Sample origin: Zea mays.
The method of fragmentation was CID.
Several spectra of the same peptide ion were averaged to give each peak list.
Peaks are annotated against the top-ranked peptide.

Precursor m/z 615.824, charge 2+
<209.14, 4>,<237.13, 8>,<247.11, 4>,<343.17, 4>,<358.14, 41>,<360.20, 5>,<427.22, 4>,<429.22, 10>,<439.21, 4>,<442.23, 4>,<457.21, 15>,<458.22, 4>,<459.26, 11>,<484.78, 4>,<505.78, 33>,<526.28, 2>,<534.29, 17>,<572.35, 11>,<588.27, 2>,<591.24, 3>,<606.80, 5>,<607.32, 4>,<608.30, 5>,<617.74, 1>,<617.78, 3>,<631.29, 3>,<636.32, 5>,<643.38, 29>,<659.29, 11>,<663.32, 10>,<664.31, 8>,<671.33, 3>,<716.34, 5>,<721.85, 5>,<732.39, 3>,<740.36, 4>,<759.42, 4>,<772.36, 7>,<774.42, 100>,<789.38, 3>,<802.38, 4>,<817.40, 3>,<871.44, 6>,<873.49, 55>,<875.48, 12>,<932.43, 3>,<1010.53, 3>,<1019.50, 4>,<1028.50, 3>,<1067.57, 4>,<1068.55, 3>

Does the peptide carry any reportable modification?
No modification to report.

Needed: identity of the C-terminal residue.
Arginine [R].

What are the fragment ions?
360.20 y3 +GQR | 459.26 y4 +V | 572.35 y5 +L | 643.38 y6 +A | 774.42 y7 +M | 873.49 y8 +V | 1010.53 y9 +H | 505.78 y9^2+ | 1067.57 y10 +G | 534.29 y10^2+ | 358.14 b3 +YGH | 457.21 b4 +V | 588.27 b5 +M | 659.29 b6 +A | 772.36 b7 +L | 871.44 b8 +V | 343.17 y3-NH3 | 442.23 y4-NH3 | 439.21 b4-H2O | 427.22 b8-H2O^2+ | 429.22 a4 | 631.29 a6 | 606.80 precursor-H2O^2+ | 209.14 internal HV-CO | 237.13 internal HV | 458.22 b4 isotope

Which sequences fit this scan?
#1 YGHVMALVGQR: 99%

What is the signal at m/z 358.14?
The ion observed at m/z 358.14 is b3. It represents the first 3 residues (YGH), charge 1+.

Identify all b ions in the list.
b3, b4, b5, b6, b7 and b8.

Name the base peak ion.
m/z 774.42 = y7; the last 7 residues (MALVGQR), charge 1+.

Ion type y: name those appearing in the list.
y3, y4, y5, y6, y7, y8, y9 and y10.